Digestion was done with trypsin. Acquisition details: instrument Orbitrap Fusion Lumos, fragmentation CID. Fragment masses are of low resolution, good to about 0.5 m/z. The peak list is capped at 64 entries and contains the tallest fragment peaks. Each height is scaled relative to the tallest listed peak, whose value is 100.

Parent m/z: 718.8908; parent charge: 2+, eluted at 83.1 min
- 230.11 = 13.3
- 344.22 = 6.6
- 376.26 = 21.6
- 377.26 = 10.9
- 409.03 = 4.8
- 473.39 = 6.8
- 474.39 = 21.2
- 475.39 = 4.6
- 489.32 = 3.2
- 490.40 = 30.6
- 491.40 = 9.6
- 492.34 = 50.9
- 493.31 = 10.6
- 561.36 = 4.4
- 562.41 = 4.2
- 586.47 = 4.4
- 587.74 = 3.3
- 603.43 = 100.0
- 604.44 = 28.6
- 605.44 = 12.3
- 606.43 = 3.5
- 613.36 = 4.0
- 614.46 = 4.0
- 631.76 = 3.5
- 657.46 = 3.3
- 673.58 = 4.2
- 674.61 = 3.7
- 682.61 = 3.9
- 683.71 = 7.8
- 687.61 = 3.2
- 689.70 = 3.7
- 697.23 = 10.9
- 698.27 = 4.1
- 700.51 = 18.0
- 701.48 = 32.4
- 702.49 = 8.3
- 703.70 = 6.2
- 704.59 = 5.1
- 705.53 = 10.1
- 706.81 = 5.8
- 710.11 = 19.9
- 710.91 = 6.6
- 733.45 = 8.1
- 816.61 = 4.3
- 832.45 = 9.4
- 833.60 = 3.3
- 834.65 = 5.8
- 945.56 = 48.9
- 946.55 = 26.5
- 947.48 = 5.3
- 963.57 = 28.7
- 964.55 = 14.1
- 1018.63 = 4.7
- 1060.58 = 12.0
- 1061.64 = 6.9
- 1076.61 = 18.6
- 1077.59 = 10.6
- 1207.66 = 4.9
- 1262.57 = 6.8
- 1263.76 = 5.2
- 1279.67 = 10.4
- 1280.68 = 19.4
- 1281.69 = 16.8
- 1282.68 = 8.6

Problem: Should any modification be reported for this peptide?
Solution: Modified: yes (a TMT 6/10/11-plex tag on the N-terminus).

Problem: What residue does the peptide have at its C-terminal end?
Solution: R = arginine.

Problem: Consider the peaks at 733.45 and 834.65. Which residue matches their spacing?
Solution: The difference is 101.20, which corresponds to threonine (T), residue mass 101.05.

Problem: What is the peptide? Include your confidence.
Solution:
- (tmt)-FDLQTEIWR | near certain

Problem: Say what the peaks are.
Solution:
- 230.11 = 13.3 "unassigned"
- 344.22 = 6.6 "y2-NH3"
- 376.26 = 21.6 "unassigned"
- 377.26 = 10.9 "b1"
- 409.03 = 4.8 "unassigned"
- 473.39 = 6.8 "y7^2"
- 474.39 = 21.2 "y3"
- 475.39 = 4.6 "y3+i"
- 489.32 = 3.2 "unassigned"
- 490.40 = 30.6 "unassigned"
- 491.40 = 9.6 "unassigned"
- 492.34 = 50.9 "b2"
- 493.31 = 10.6 "b2+i"
- 561.36 = 4.4 "unassigned"
- 562.41 = 4.2 "unassigned"
- 586.47 = 4.4 "unassigned"
- 587.74 = 3.3 "unassigned"
- 603.43 = 100.0 "y4"
- 604.44 = 28.6 "y4+i"
- 605.44 = 12.3 "b3"
- 606.43 = 3.5 "b3+i"
- 613.36 = 4.0 "unassigned"
- 614.46 = 4.0 "unassigned"
- 631.76 = 3.5 "unassigned"
- 657.46 = 3.3 "unassigned"
- 673.58 = 4.2 "unassigned"
- 674.61 = 3.7 "unassigned"
- 682.61 = 3.9 "unassigned"
- 683.71 = 7.8 "unassigned"
- 687.61 = 3.2 "unassigned"
- 689.70 = 3.7 "unassigned"
- 697.23 = 10.9 "unassigned"
- 698.27 = 4.1 "unassigned"
- 700.51 = 18.0 "unassigned"
- 701.48 = 32.4 "unassigned"
- 702.49 = 8.3 "unassigned"
- 703.70 = 6.2 "unassigned"
- 704.59 = 5.1 "unassigned"
- 705.53 = 10.1 "unassigned"
- 706.81 = 5.8 "unassigned"
- 710.11 = 19.9 "prec-H2O^2"
- 710.91 = 6.6 "unassigned"
- 733.45 = 8.1 "b4"
- 816.61 = 4.3 "b5-H2O"
- 832.45 = 9.4 "y6"
- 833.60 = 3.3 "y6+i"
- 834.65 = 5.8 "b5"
- 945.56 = 48.9 "y7"
- 946.55 = 26.5 "unassigned"
- 947.48 = 5.3 "unassigned"
- 963.57 = 28.7 "b6"
- 964.55 = 14.1 "b6+i"
- 1018.63 = 4.7 "unassigned"
- 1060.58 = 12.0 "y8"
- 1061.64 = 6.9 "y8+i"
- 1076.61 = 18.6 "b7"
- 1077.59 = 10.6 "b7+i"
- 1207.66 = 4.9 "unassigned"
- 1262.57 = 6.8 "unassigned"
- 1263.76 = 5.2 "unassigned"
- 1279.67 = 10.4 "unassigned"
- 1280.68 = 19.4 "unassigned"
- 1281.69 = 16.8 "unassigned"
- 1282.68 = 8.6 "unassigned"

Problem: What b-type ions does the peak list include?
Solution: b1, b2, b3, b4, b5, b6 and b7.

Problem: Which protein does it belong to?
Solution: Uncharacterized protein (Synpcc7942_1321, Q31NL8), residues 43 to 51 (shared; other genes: 1).